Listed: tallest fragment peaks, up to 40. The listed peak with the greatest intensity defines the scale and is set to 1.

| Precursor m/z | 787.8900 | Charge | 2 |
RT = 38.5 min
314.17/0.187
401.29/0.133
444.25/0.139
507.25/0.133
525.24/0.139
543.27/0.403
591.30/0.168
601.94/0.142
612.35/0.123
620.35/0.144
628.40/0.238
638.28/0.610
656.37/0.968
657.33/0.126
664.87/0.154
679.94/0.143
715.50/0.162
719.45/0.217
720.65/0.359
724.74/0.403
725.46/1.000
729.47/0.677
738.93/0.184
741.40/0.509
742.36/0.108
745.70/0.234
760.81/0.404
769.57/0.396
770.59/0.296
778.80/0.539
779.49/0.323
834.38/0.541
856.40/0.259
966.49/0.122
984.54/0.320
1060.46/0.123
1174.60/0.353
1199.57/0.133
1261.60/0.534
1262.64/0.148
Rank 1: FVESQKDPENSPVV
Conf.: 99%
Modifications: none
Calculated monoisotopic mass: 1573.7624 Da
Cleavages seen: 10 of 13
Precursor neutral mass: 1573.765 Da
Order taken from the database: F1-V2, S4-Q5, P8-E9
Fragment assignments:
mz,ion
314.17,y3 +PVV
401.29,y4 +S
741.40,y7 +PEN
856.40,y8 +D
984.54,y9 +K
1199.57,y11 +SQ
664.87,y12++ +E
591.30,b5
719.45,b6 +K
834.38,b7 +D
1060.46,b9 +PE
1174.60,b10 +N
1261.60,b11 +S
679.94,b12++ +P
729.47,b13++ +V
966.49,y9-H2O
778.80,prec-H2O++
742.36,y7 isotope
1262.64,b11 isotope

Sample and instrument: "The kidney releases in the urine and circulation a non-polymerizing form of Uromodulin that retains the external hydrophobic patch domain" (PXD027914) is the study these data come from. Taxonomy: Homo sapiens. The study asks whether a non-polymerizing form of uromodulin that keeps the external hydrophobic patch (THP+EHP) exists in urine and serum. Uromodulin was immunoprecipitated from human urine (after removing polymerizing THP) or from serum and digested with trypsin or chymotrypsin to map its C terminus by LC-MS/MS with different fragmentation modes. Recorded for this sample: method: Orbitrap Fusion Lumos, chymotrypsin digest, CID. Digestion: chymotrypsin. Fragmentation was carried out by CID. Fragments were measured at unit resolution, so match them within 0.5 m/z.